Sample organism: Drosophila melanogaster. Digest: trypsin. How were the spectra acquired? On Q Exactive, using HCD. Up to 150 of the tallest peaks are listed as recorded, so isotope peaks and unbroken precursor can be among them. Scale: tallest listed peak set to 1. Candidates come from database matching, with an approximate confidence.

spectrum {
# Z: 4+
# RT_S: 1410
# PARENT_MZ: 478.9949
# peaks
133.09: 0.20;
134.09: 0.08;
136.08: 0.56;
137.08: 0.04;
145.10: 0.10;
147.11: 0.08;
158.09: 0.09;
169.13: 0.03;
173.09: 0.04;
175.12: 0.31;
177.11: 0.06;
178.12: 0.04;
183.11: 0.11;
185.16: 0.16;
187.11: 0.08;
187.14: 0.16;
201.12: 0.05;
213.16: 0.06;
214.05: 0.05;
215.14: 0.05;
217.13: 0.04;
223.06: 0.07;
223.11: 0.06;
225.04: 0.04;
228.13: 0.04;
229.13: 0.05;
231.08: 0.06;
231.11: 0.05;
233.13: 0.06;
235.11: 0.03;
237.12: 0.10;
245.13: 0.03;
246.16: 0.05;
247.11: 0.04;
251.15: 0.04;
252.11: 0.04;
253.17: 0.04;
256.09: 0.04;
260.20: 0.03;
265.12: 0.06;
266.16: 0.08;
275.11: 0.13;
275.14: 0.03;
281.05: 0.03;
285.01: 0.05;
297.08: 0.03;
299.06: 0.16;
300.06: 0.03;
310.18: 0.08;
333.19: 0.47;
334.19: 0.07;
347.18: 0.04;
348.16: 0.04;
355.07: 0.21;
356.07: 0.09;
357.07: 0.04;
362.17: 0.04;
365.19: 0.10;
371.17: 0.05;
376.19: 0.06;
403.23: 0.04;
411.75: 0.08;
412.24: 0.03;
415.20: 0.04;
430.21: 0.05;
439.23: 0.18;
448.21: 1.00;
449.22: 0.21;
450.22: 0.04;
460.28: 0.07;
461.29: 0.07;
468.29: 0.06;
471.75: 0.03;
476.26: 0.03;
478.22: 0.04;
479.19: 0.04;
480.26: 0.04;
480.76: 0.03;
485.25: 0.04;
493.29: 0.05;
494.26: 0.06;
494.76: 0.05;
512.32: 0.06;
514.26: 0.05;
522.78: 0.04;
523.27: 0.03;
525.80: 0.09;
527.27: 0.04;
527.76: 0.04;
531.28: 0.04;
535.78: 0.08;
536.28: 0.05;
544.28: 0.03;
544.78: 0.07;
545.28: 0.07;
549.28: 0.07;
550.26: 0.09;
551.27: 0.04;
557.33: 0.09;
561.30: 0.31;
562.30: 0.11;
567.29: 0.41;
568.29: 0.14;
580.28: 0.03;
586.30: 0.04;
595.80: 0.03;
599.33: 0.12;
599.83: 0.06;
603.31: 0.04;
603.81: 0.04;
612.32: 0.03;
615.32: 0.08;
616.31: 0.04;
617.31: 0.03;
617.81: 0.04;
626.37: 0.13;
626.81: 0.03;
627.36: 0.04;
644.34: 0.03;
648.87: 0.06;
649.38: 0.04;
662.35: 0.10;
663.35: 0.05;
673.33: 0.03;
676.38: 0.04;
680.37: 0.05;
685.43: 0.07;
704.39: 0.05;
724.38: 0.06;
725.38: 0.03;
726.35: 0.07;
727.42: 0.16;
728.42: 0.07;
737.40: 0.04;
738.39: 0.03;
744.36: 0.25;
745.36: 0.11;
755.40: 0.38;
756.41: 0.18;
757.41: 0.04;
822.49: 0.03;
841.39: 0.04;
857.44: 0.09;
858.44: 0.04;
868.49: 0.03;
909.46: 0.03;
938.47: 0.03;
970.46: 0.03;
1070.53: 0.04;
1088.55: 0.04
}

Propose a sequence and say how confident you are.
LNHKPFSYTYTIDSAR 0.99

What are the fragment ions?
136.08 → imm. Y
137.08 → imm. Y 13C
158.09 → y1-NH3
175.12 → y1
228.13 → b2
229.13 → y2-NH3
246.16 → y2
333.19 → y3
334.19 → y3 13C
347.18 → b3-H2O
365.19 → b3
430.21 → y4-H2O
448.21 → y4
449.22 → y4 13C
450.22 → y4 13C2
476.26 → b4-NH3
485.25 → b8-H2O++
493.29 → b4
535.78 → b9-H2O++
536.28 → b9-H2O++ 13C
544.78 → b9++
545.28 → b9++ 13C
561.30 → y5
562.30 → y5 13C
580.28 → b15+++
644.34 → y6-H2O
662.35 → y6
663.35 → y6 13C
724.38 → b12-H2O++
737.40 → b6
1070.53 → b9-H2O
1088.55 → b9

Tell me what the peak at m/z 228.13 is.
m/z 228.13 = b2; the first 2 residues (LN), charge 1+.

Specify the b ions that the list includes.
b2, b3, b4, b6, b9 and b15.

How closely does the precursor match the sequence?
With a calculated m/z of 478.9943, the error comes to +1.3 ppm.